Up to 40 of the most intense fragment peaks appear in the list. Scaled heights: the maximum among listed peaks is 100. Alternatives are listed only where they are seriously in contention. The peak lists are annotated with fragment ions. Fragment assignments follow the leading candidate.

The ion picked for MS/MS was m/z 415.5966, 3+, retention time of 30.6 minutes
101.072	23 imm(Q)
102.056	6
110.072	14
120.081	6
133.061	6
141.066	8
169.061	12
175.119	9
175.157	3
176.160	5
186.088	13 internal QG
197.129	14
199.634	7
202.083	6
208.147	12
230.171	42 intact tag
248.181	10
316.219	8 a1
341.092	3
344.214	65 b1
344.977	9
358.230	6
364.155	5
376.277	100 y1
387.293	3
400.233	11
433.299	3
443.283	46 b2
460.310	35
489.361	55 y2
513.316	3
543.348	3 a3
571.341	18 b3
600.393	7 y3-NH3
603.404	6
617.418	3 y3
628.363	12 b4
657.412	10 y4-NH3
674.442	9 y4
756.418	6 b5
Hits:
- (+229.16)-NVQGQLK(+229.16): 99%
PTMs: a TMT 6/10/11-plex tag on the N-terminus and a TMT 6/10/11-plex tag on K7; Molecular formula: C49[13C]8H99N13[15N]2O15; Mass error: +2.0 ppm; Cleavages seen: 6 of 6; Observed mass: 1243.768 Da; Residues whose order the peaks leave open: none

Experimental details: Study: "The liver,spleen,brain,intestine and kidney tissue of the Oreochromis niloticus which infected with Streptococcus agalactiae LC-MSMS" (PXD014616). Species: Oreochromis niloticus niloticus. Sample details: fraction: 5. Proteolysis: trypsin. Tandem mass spectra were obtained on Q Exactive by means of HCD fragmentation.